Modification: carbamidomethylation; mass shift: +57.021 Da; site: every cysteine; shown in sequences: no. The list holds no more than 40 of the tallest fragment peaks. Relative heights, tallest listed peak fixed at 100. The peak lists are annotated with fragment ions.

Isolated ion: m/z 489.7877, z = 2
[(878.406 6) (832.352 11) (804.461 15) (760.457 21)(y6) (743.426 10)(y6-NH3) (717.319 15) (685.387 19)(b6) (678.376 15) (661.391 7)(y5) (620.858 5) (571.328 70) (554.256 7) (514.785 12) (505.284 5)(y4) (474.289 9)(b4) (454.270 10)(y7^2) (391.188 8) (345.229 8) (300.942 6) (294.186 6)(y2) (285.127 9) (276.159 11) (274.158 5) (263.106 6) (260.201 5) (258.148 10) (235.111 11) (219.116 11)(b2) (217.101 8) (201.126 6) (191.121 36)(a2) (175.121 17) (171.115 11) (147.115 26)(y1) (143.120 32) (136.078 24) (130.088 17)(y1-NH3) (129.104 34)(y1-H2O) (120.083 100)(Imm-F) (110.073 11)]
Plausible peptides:
1) AFVRPNFK (confidence 99%)
Modified residues: none | Monoisotopic mass: 977.5447 Da | Share of listed intensity explained: 47% | Organism: Carnobacterium maltaromaticum | Observed mass: 977.561 Da | Residues whose order the peaks leave open: P5-N6
Probably co-isolated: FDYYDEK/2 at m/z 490.21, with b2 (263.106), y2 (276.159), y3 (391.188), y4 (554.256), y5 (717.319), y6 (832.352)

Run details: Sample conditions: material: bacterial cells; medium: meat simulation medium; time: exponential growth phase. Proteins were digested with trypsin. Tandem mass spectra were obtained on Q Exactive HF-X by means of HCD fragmentation.